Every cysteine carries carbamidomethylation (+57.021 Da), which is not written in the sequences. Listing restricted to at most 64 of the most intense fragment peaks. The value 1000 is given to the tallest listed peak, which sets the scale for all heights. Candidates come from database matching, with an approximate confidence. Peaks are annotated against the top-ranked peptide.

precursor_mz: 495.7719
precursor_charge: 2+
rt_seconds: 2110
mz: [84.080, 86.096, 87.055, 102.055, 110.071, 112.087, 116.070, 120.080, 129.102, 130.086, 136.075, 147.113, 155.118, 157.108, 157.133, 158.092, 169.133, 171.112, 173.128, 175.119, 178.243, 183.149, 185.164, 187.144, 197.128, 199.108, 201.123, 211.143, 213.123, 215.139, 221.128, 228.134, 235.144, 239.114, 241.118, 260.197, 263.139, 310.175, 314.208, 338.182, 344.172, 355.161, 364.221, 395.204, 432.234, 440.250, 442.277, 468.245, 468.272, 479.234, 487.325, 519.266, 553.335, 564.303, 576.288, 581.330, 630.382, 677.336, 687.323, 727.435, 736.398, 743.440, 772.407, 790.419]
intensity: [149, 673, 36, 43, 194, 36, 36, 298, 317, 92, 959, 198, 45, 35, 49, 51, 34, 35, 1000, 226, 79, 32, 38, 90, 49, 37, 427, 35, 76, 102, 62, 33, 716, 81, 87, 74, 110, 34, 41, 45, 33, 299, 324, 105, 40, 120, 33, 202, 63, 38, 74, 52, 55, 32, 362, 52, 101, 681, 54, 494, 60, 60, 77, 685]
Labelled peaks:
- 175.119: y1
- 432.234: y3
- 519.266: y4
- 576.288: y5
- 677.336: y6
- 790.419: y7
- 201.123: b2
- 314.208: b3
- 157.108: y1-H2O
- 158.092: y1-NH3
- 344.172: y2-NH3
- 772.407: y7-H2O
- 173.128: a2
- 187.144: int LT-CO
- 197.128: int LT-H2O
- 215.139: int LT
- 86.096: Imm-L/I
- 112.087: Imm-R-NH3
Sequence: SILTGSAWR 0.99
Mods: none
Share of listed intensity explained: 43%
Order not fixed by the main ion series: S1-I2, A7-W8

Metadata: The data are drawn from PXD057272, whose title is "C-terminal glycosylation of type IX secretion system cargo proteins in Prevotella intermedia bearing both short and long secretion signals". This sample is of Prevotella intermedia ATCC 25611 = DSM 20706 origin. Experimental condition: strain: ATCC 25611; medium: brain-heart infusion and tryptic soy broth with hemin, vitamin K and cysteine; time: 24 h growth. Digestion enzyme: trypsin. Note that the instrument was Orbitrap Fusion Lumos.